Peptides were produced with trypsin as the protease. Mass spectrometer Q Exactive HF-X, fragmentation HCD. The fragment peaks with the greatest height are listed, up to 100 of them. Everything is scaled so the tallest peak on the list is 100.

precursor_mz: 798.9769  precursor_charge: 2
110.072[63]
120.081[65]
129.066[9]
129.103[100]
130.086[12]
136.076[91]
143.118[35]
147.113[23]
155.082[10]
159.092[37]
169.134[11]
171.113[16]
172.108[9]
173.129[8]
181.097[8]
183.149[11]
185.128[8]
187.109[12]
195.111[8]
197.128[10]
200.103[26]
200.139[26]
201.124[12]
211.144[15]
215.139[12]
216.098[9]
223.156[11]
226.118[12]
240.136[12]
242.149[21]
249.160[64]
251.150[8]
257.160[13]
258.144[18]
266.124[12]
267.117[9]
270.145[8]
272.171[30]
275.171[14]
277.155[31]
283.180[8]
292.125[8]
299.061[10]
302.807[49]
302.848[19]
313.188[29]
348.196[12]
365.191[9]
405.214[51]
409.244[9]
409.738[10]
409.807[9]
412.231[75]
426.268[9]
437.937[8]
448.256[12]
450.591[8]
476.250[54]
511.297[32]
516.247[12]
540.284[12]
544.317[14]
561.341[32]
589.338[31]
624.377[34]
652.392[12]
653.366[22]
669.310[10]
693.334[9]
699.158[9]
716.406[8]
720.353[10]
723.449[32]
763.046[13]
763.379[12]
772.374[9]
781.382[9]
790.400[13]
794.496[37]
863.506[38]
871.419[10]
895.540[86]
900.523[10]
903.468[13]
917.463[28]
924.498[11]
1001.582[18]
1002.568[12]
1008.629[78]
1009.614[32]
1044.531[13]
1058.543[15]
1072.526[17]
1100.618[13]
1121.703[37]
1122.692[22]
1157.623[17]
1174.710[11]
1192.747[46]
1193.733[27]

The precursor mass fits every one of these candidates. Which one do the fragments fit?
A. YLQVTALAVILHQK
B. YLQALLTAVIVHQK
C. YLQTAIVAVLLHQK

B, that is, YLQALLTAVIVHQK. b and y ions that find a matching peak: 6 for A, 15 for B and 6 for C.

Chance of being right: 0.99
Peak assignments:
y1-H2O: 129.103
imm. Y: 136.076
y8: 895.540
y9: 1008.629
y3: 412.231
a2: 249.160
imm. H: 110.072
b4: 476.250
b3: 405.214
y11: 1192.747
y10: 1121.703
y7: 794.496
internal AV-CO: 143.118
y5: 624.377
y4: 511.297
y6: 723.449
a5: 561.341
b5: 589.338
b2: 277.155
internal LQA: 313.188
internal QA: 200.103
y1: 147.113
internal LQ: 242.149
y2-NH3: 258.144
internal AV: 171.113
y2: 275.171
y2-H2O: 257.160
internal LT: 215.139
internal HQ: 266.124
y12-NH3++: 652.392
y1-NH3: 130.086
a4: 448.256
y11-H2O: 1174.710
internal LT-H2O: 197.128
internal LQAL: 426.268
internal QA-CO: 172.108
internal VHQ: 365.191
internal AL: 185.128